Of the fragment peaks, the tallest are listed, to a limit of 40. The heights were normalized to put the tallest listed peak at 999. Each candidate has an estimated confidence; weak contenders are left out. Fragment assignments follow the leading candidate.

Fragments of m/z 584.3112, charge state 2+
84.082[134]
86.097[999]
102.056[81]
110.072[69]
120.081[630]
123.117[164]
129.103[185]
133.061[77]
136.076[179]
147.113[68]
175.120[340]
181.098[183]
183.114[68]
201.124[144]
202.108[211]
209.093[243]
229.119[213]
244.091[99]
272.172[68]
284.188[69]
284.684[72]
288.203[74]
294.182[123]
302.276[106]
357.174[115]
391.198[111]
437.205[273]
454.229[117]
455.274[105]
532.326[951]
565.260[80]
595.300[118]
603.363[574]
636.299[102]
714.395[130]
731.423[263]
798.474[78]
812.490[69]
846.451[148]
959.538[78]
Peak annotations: 86.10 [L/I immonium], 120.08 [F immonium], 175.12 [y1], 181.10 [a2], 201.12 [internal LD-CO], 209.09 [b2], 229.12 [internal LD], 244.09 [internal DQ], 288.20 [y2], 294.18 [a3], 437.21 [b4], 454.23 [internal PLDQ], 532.33 [y4], 565.26 [b5], 603.36 [y5], 636.30 [b6], 714.40 [y6-NH3], 731.42 [y6], 846.45 [y7], 959.54 [y8]
Call: (pyro)-QPLDQAPFLR (99%)
PTMs: cyclisation to pyroglutamate on the N-terminus
Matched intensity: 73%
Bonds covered: 7 of 9

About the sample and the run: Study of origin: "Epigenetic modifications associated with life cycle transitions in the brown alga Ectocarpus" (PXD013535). This sample is of Ectocarpus siliculosus origin. Experimental condition: strain: Ec32; material: histones from isolated nuclei; extract: acid-extracted histones, SDS-PAGE gel band, protease digest. For digestion, trypsin was used. Measured on Q Exactive HF-X (HCD).